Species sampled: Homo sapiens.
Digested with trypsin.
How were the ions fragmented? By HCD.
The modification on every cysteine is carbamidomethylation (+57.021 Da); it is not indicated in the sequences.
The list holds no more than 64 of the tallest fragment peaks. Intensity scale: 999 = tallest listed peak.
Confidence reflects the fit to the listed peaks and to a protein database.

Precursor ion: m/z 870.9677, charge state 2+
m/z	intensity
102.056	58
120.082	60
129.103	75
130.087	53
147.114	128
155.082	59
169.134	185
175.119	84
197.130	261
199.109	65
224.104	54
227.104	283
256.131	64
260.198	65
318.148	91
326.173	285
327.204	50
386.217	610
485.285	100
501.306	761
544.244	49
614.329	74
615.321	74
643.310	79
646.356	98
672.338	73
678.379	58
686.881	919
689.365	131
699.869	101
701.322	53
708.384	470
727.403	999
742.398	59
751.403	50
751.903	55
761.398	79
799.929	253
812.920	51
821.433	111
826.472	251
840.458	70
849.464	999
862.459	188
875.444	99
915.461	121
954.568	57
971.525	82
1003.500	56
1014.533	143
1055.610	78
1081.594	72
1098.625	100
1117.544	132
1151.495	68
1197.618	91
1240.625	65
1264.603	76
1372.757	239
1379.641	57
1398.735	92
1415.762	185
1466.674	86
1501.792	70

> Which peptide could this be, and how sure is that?
[Carbamyl]-VPEPGYTKVPEPGSIK, probability 0.99

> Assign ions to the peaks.
102.06 E immonium, 129.10 y1-H2O, 130.09 y1-NH3, 147.11 y1, 155.08 internal PG, 169.13 internal VP-CO, 197.13 internal VP, 199.11 internal PE-CO, 227.10 internal PE, 260.20 y2, 318.15 internal PGY, 326.17 internal VPE, 501.31 y5, 544.24 internal PEPGY, 646.36 internal PGYTKV, 686.88 y13++, 727.40 y7, 742.40 y14-H2O++, 751.40 y14++, 751.90 y14++ M+1, 799.93 y15++, 826.47 y8, 862.46 precursor-NH3++, 915.46 b8, 954.57 y9, 1014.53 b9, 1055.61 y10, 1240.63 b11, 1372.76 y13, 1501.79 y14

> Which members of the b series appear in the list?
b8, b9 and b11.

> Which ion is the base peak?
That peak, m/z 727.403, is y7: the last 7 residues (PEPGSIK), charge 1+.

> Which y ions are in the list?
y1, y2, y5, y7, y8, y9, y10, y13, y14 and y15.